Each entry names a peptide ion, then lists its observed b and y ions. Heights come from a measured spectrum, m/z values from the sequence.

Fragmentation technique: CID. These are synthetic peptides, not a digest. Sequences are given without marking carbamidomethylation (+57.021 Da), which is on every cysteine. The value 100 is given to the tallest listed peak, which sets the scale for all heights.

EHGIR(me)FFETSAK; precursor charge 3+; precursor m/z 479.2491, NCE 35
147.113	2	y1
219.111	1	b4++
267.109	7	b2
268.140	1	y5++
324.130	1	b3
341.674	3	y6++
377.703	4	b6++
406.230	10	y4
415.208	4	y7++
437.214	1	b4
451.238	24	b7++
500.267	13	y8++
515.759	3	b8++
535.272	6	y5
556.809	8	y9++
566.283	2	b9++
585.319	100	y10++
607.331	1	b5
609.799	2	b10++
645.317	4	b11++
682.341	5	y6
754.399	1	b6

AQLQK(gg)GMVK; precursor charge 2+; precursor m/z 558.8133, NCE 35
200.103	37	b2
246.181	9	y2
313.187	15	b3
338.694	1	y5++
377.222	6	y3
402.723	3	y6++
434.243	43	y4
441.246	8	b4
459.265	56	y7++
485.761	4	b8++
523.295	9	y8++
676.381	44	y5
683.383	19	b5
740.405	4	b6
804.440	55	y6
871.445	11	b7
917.524	100	y7
970.514	30	b8

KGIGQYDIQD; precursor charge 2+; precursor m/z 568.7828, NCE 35
242.648	5	b5++
262.103	21	y2
299.208	3	b3
356.229	5	b4
375.187	6	y3
381.693	6	b7++
438.235	20	b8++
484.288	19	b5
490.214	6	y4
502.264	100	b9++
647.351	17	b6
653.278	11	y5
762.378	38	b7
781.336	1	y6
838.358	4	y7
875.462	87	b8
1003.521	8	b9
1008.463	2	y9

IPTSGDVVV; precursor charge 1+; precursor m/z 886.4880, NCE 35
312.192	1	b3
399.224	3	b4
456.245	3	b5
488.271	1	y5
571.272	33	b6
575.304	4	y6
670.341	60	b7
676.351	2	y7
769.409	100	b8
773.404	13	y8

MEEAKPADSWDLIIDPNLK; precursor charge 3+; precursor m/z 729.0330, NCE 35
261.090	3	b2
390.133	2	b3
406.747	2	y7++
461.170	6	b4
463.289	2	y8++
471.293	21	y4
520.803	2	y9++
573.250	2	b10++
586.320	42	y5
589.265	22	b5
630.764	32	b11++
657.359	1	y11++
686.318	2	b6
687.306	41	b12++
699.404	100	y6
743.848	22	b13++
757.355	1	b7
798.917	3	y14++
800.390	17	b14++
812.488	41	y7
857.903	28	b15++
872.382	3	b8
898.483	17	y16++
925.572	9	y8
959.414	2	b9
963.451	10	b17++
1019.993	15	b18++
1027.526	4	y18++
1040.599	6	y9
1145.493	2	b10
1260.520	4	b11
1373.604	4	b12

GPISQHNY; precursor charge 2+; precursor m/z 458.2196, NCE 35
155.081	18	b2
182.081	9	y1
268.166	19	b3
296.124	6	y2
310.661	1	b6++
355.198	8	b4
367.683	55	b7++
381.182	11	y6++
429.709	13	y7++
433.183	14	y3
483.256	3	b5
561.242	11	y4
620.315	8	b6
648.274	100	y5
734.358	13	b7
761.358	22	y6

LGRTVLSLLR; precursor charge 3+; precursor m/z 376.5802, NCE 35
175.119	4	y1
201.147	13	y3++
244.663	17	y4++
264.169	9	b5++
288.203	32	y2
301.205	23	y5++
320.711	41	b6++
327.214	3	b3
350.739	10	y6++
364.227	6	b7++
401.287	26	y3
420.769	3	b8++
428.262	2	b4
479.314	3	y8++
488.319	100	y4
507.825	16	y9++
527.330	42	b5
601.403	15	y5
640.414	12	b6
727.446	4	b7

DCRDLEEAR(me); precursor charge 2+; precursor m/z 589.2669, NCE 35
260.172	7	y2
389.214	3	y3
432.166	1	b3
531.753	100	y8++
547.193	2	b4
631.341	3	y5
746.368	2	y6
789.320	2	b6
918.362	8	b7
989.399	2	b8

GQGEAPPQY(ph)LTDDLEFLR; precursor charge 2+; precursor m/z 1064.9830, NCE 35
435.271	2	y3
564.314	1	y4
677.398	3	y5
792.425	3	y6
795.366	3	y12++
843.892	100	y13++
879.411	8	y14++
907.452	2	y7
972.443	2	y16++
1008.500	5	y8
1121.584	4	y9
1337.541	1	b12
1364.613	2	y10
1452.568	1	b13
1589.725	3	y12
1686.777	10	y13
1694.695	1	b15